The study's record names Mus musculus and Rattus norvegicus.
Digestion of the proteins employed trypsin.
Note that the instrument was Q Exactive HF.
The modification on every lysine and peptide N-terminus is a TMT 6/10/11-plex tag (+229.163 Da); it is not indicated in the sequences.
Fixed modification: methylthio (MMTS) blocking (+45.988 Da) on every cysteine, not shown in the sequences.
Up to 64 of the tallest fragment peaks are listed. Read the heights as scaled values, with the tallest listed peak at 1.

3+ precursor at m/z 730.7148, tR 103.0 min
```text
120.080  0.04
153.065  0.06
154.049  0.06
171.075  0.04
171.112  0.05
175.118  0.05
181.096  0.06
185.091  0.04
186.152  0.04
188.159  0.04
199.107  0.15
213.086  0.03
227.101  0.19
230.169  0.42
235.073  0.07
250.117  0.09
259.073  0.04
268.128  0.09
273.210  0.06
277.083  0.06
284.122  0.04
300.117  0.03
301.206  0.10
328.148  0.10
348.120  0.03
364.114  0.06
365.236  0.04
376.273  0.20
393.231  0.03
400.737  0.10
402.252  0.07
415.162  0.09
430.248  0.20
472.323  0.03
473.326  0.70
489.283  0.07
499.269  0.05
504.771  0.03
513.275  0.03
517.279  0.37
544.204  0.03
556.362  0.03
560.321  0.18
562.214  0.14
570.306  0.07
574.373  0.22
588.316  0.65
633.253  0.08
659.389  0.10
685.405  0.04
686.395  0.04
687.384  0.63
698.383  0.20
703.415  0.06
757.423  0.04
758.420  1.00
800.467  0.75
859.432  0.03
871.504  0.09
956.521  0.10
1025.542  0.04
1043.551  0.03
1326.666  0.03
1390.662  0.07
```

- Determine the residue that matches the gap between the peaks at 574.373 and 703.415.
  Gap: 129.042 | Match: glutamate (E) | Residue mass: 129.043

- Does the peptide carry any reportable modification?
  Yes, oxidation on M10.

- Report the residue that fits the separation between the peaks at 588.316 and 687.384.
  The observed gap, 99.068, agrees with the residue mass of valine (V), 99.068.

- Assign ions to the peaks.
  m/z 376.273: y1 +K
m/z 473.326: y2 +P
m/z 574.373: y3 +T
m/z 703.415: y4 +E
m/z 800.467: y5 +P
m/z 400.737: y5 2+
m/z 871.504: y6 +A
m/z 301.206: b1 +A
m/z 430.248: b2 +E
m/z 517.279: b3 +S
m/z 588.316: b4 +A
m/z 687.384: b5 +V
m/z 758.420: b6 +A
m/z 956.521: b8 +PT
m/z 1043.551: b9 +S
m/z 1390.662: b12 +M(ox)EA
m/z 556.362: y3-H2O
m/z 685.405: y4-H2O
m/z 499.269: b3-H2O
m/z 570.306: b4-H2O
m/z 1025.542: b9-H2O
m/z 1326.666: b12-CH4SO
m/z 273.210: a1
m/z 402.252: a2
m/z 489.283: a3
m/z 560.321: a4
m/z 659.389: a5
m/z 171.112: AV internal
m/z 181.096: PT-H2O internal
m/z 199.107: PT internal
m/z 227.101: PE internal
m/z 235.073: SM(ox) internal
m/z 259.073: M(ox)E-H2O internal
m/z 277.083: M(ox)E internal
m/z 328.148: PET internal
m/z 348.120: M(ox)EA internal
m/z 364.114: SM(ox)E internal
m/z 562.214: PTSM(ox)E internal
m/z 633.253: PTSM(ox)EA internal
m/z 230.169: whole tag

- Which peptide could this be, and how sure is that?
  {"AESAVAPTSM(ox)EAPETPK": "secure, 99%"}

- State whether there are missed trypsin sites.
  No missed sites.

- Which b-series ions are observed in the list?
  b1, b2, b3, b4, b5, b6, b8, b9 and b12.

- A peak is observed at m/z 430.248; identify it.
  The annotation at m/z 430.248 is b2, which stands for the first 2 residues (AE), charge 1+.

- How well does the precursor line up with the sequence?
  m/z (calc) = 730.7170; error = -3.0 ppm.